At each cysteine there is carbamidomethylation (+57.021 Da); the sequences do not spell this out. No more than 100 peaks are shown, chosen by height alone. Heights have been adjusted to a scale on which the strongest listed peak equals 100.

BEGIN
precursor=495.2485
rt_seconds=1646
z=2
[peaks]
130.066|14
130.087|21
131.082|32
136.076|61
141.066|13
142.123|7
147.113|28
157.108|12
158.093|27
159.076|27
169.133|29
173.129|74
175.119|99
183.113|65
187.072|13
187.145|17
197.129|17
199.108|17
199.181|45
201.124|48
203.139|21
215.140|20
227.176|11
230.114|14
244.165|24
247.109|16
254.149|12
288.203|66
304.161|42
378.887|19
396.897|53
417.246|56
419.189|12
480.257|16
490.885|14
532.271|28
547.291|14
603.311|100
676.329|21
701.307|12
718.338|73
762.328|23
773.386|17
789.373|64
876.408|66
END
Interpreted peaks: 175.12 -> y1, 288.20 -> y2, 417.25 -> y3, 532.27 -> y4, 603.31 -> y5, 718.34 -> y6, 789.37 -> y7, 876.41 -> y8, 201.12 -> b2, 157.11 -> y1-H2O, 158.09 -> y1-NH3, 701.31 -> y6-NH3, 183.11 -> b2-H2O, 254.15 -> b3-H2O, 173.13 -> a2, 244.17 -> a3, 131.08 -> int(SA-CO), 141.07 -> int(SA-H2O), 159.08 -> int(SA), 187.07 -> int(AN[+0.9840])
Interpretation: ISAN[+0.9840]ADELR
Confidence in the match: very high, 99%
PTMs: deamidation on N4
Formula: C40H68N12O17
Monoisotopic mass: 988.4825 Da
Precursor error: -0.1 ppm
Matched intensity: 62%
Bond coverage: 8 of 8
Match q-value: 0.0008
Precursor neutral mass: 988.482 Da

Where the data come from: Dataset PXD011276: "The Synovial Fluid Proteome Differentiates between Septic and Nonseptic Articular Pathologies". Derived from Equus caballus. Synovial fluid treated with hyaluronidase, low-abundance proteins enriched with ProteoMiner beads, on-bead trypsin digestion with RapiGest; nano-LC C18 2 h gradient, Q Exactive HF positive DDA top12 HCD; Progenesis QI label-free quantification. Experimental condition: material: synovial fluid; health: healthy; collection: post mortem, abattoir; extract: ProteoMiner low-abundance protein enrichment, on-bead tryptic digest. The enzyme used for digestion was trypsin.